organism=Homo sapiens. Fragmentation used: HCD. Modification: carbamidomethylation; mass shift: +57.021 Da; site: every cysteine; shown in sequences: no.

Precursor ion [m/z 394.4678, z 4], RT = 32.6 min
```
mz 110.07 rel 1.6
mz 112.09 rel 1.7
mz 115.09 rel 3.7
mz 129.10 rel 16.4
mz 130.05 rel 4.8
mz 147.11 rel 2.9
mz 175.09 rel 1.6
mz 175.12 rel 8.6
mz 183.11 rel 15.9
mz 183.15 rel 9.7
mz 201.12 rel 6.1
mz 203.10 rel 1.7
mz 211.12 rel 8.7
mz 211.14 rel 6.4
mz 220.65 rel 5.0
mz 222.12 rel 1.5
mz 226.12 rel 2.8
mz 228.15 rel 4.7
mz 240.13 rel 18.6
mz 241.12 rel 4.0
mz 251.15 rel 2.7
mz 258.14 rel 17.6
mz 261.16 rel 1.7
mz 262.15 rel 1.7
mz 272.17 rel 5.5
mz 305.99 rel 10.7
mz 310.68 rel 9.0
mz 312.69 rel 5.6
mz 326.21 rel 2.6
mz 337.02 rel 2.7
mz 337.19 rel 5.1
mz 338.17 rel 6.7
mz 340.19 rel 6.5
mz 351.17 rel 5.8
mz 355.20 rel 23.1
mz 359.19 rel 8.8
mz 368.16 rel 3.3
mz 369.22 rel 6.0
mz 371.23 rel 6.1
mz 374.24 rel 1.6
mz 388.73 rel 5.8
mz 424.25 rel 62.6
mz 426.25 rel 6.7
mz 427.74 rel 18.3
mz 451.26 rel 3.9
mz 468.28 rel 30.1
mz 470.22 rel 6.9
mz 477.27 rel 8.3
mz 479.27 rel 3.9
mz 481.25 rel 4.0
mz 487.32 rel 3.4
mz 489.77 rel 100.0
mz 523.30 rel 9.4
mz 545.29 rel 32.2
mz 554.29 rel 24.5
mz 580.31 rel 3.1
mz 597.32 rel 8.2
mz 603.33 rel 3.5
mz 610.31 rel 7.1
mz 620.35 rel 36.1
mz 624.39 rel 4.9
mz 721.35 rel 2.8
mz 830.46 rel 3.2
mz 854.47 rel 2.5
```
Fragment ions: 175.12 -> y1+ +R, 272.17 -> y2+ +P, 369.22 -> y3+ +P, 426.25 -> y4+ +G, 523.30 -> y5+ +P, 262.15 -> y5++, 620.35 -> y6+ +P, 310.68 -> y6++, 388.73 -> y7++ +R, 424.25 -> y8++ +A, 489.77 -> y9++ +M, 554.29 -> y10++ +E, 258.14 -> b2+ +KE, 355.20 -> b3+ +P, 468.28 -> b4+ +L, 597.32 -> b5+ +E, 603.33 -> y6-NH3+, 830.46 -> y8-NH3+, 545.29 -> y10-H2O++, 240.13 -> b2-H2O+, 241.12 -> b2-NH3+, 337.19 -> b3-H2O+, 338.17 -> b3-NH3+, 451.26 -> b4-NH3+, 183.15 -> internal PL-CO, 211.14 -> internal PL, 228.15 -> internal AR, 340.19 -> internal EPL, 359.19 -> internal MAR, 112.09 -> Imm-R-NH3
Ranking: {"KEPLEMARPPGPPR": 0.99}
Mods: none | Molecular formula: C69H115N21O19S | Calculated monoisotopic mass: 1573.8399 Da | Share of listed intensity explained: 72% | Protein match: Transcription factor Gibbin (AHDC1, Q5TGY3) | Residues: 1516-1529 | Organism: Homo sapiens | Neutral mass: 1573.842 Da | Residues the ladder does not order: K1-E2